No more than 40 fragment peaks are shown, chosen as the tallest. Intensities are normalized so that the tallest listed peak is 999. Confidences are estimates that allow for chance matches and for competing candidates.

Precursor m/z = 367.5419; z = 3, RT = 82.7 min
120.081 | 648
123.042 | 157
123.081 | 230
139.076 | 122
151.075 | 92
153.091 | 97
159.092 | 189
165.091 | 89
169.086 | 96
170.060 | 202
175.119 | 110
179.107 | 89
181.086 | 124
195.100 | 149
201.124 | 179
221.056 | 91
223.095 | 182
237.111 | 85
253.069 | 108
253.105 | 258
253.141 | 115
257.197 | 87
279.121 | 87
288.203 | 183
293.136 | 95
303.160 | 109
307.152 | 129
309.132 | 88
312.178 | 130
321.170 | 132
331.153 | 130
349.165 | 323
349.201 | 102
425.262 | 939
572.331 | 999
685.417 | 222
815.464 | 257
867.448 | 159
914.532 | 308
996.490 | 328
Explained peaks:
| m/z | ion |
|---|---|
| 159.092 | imm. W |
| 175.119 | y1 |
| 815.464 | y7 |
| 914.532 | y8 |
Proposed sequence: WVGRWLAGR, probability 90%
Chemical formula: C52H77N17O10
Monoisotopic mass: 1099.6039 Da
Mass error: -0.1 ppm
Explained intensity: 11%
Backbone bonds with an ion: 3 of 8
Protein match: Sterol regulatory element-binding protein 1 (SREBF1, P36956)
Location: 640-648
Organism: Homo sapiens
Order not shown by the fragments: G3-G8

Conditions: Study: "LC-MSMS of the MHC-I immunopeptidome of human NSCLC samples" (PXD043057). Taxonomy: Homo sapiens. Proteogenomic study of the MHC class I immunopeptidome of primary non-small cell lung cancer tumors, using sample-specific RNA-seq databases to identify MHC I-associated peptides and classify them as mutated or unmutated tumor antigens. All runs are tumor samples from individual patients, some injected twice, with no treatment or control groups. Conditions of this sample: material: lung tumor tissue; clinical group: non-small cell lung carcinoma; extract: MHC class I immunoprecipitation (W6/32), eluted peptides. These are peptides measured without any protease digest. Recorded on orbitrap.